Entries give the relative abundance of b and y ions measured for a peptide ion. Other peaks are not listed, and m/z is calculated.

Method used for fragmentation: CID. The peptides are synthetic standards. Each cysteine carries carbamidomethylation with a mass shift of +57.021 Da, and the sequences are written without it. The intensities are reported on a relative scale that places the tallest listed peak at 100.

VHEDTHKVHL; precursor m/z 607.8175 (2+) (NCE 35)
(237.13, 33) b2
(269.16, 17) y2
(360.16, 1) b6++
(366.18, 9) b3
(368.23, 15) y3
(424.21, 4) b7++
(481.20, 18) b4
(489.75, 4) y8++
(496.32, 6) y4
(542.27, 100) b9++
(558.28, 45) y9++
(582.25, 5) b5
(633.38, 5) y5
(719.31, 2) b6
(734.43, 17) y6
(847.41, 19) b7
(849.46, 19) y7
(946.47, 9) b8
(978.50, 29) y8

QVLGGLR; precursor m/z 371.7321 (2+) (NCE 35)
(175.12, 13) y1
(228.13, 14) b2
(258.17, 89) y5++
(288.20, 10) y2
(307.70, 1) y6++
(341.22, 4) b3
(345.22, 22) y3
(398.24, 1) b4
(402.25, 100) y4
(455.26, 1) b5
(515.33, 43) y5
(568.35, 1) b6
(614.40, 1) y6

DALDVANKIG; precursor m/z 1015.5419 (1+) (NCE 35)
(300.16, 1) b3
(317.22, 1) y3
(415.18, 4) b4
(431.26, 2) y4
(502.30, 3) y5
(514.25, 6) b5
(585.29, 9) b6
(601.37, 6) y6
(699.33, 7) b7
(716.39, 2) y7
(827.43, 11) b8
(829.48, 2) y8
(900.51, 6) y9
(940.51, 100) b9

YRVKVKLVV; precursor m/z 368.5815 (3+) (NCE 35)
(118.09, 6) y1
(160.59, 1) b2++
(210.12, 1) b3++
(217.15, 1) y2
(274.17, 2) b4++
(279.20, 2) y5++
(320.17, 31) b2
(323.71, 3) b5++
(343.25, 1) y6++
(387.75, 4) b6++
(392.79, 1) y7++
(419.24, 2) b3
(444.29, 9) b7++
(458.33, 3) y4
(470.84, 1) y8++
(493.83, 100) b8++
(547.34, 3) b4
(557.40, 3) y5
(646.40, 1) b5
(774.50, 1) b6
(887.58, 1) b7

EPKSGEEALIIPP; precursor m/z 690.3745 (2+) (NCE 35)
(213.12, 2) y2
(227.10, 4) b2
(314.65, 1) b6++
(326.21, 3) y3
(355.20, 1) b3
(379.17, 1) b7++
(439.29, 8) y4
(442.23, 1) b4
(471.23, 3) b9++
(499.25, 3) b5
(552.38, 4) y5
(623.41, 56) y6
(628.29, 1) b6
(632.84, 100) b12++
(752.46, 1) y7
(757.34, 1) b7
(828.37, 1) b8
(881.50, 2) y8
(938.52, 1) y9
(941.46, 1) b9
(1025.55, 1) y10
(1054.54, 1) b10
(1153.65, 9) y11
(1167.63, 5) b11
(1250.70, 1) y12
(1264.68, 10) b12

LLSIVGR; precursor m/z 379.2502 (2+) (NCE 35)
(175.12, 1) y1
(222.65, 1) y4++
(227.18, 43) b2
(232.14, 3) y2
(266.17, 1) y5++
(314.21, 4) b3
(322.71, 1) y6++
(331.21, 8) y3
(427.29, 3) b4
(444.29, 6) y4
(526.36, 2) b5
(531.32, 100) y5
(583.38, 1) b6
(644.41, 2) y6

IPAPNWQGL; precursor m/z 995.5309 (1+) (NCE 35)
(282.18, 1) b3
(317.18, 1) y3
(379.23, 1) b4
(493.28, 6) b5
(503.26, 7) y4
(617.30, 1) y5
(679.36, 18) b6
(714.36, 100) y6
(785.39, 27) y7
(807.41, 37) b7
(864.44, 11) b8
(882.45, 42) y8

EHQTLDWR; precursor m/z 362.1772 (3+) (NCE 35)
(134.06, 1) b2++
(175.12, 9) y1
(181.10, 3) y2++
(198.09, 4) b3++
(238.62, 17) y3++
(248.61, 4) b4++
(267.11, 2) b2
(295.16, 3) y4++
(305.15, 36) b5++
(361.20, 1) y2
(362.67, 1) b6++
(395.17, 1) b3
(455.71, 4) b7++
(476.23, 100) y3
(478.24, 46) y7++
(496.22, 12) b4
(589.31, 2) y4
(609.30, 29) b5
(690.36, 1) y5
(724.33, 1) b6

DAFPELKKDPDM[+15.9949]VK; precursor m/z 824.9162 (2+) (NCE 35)
(246.18, 1) y2
(334.14, 2) b3
(393.22, 8) y3
(401.21, 1) b7++
(424.71, 1) y7++
(431.19, 2) b4
(465.26, 1) b8++
(508.24, 1) y4
(545.30, 3) y9++
(560.24, 1) b5
(571.30, 1) b10++
(605.30, 97) y5
(628.81, 2) b11++
(658.35, 43) y11++
(673.32, 6) b6
(702.33, 3) b12++
(720.32, 12) y6
(731.88, 12) y12++
(751.86, 7) b13++
(767.40, 26) y13++
(801.41, 2) b7
(848.42, 9) y7
(929.51, 11) b8
(976.51, 8) y8
(1044.54, 100) b9
(1089.60, 4) y9
(1141.59, 2) b10
(1218.64, 1) y10
(1256.62, 10) b11
(1315.69, 7) y11
(1403.65, 1) b12
(1502.72, 1) b13

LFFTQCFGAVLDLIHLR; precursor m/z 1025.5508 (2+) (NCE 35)
(408.23, 11) b3
(425.26, 65) y3
(489.81, 6) y8++
(509.28, 6) b4
(525.33, 15) y9++
(538.35, 31) y4
(627.37, 9) y11++
(637.33, 31) b5
(651.43, 28) y5
(707.39, 26) y12++
(766.46, 89) y6
(771.42, 4) y13++
(821.94, 22) y14++
(879.54, 68) y7
(881.95, 100) b15++
(895.47, 59) y15++
(938.49, 25) b16++
(944.43, 7) b7
(978.61, 57) y8
(1049.65, 30) y9
(1072.49, 13) b9
(1106.67, 76) y10
(1171.56, 15) b10
(1253.74, 59) y11
(1284.64, 11) b11
(1399.67, 8) b12
(1413.77, 72) y12
(1512.76, 3) b13
(1625.84, 17) b14
(1642.87, 9) y14
(1875.98, 23) b16

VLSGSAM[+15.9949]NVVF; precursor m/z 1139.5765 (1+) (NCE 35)
(357.21, 1) b4
(364.22, 1) y3
(444.25, 1) b5
(478.27, 1) y4
(515.28, 1) b6
(625.30, 3) y5
(662.32, 5) b7
(696.34, 3) y6
(776.36, 15) b8
(783.37, 2) y7
(840.39, 23) y8
(875.43, 100) b9
(927.42, 19) y9
(974.50, 80) b10
(1040.51, 2) y10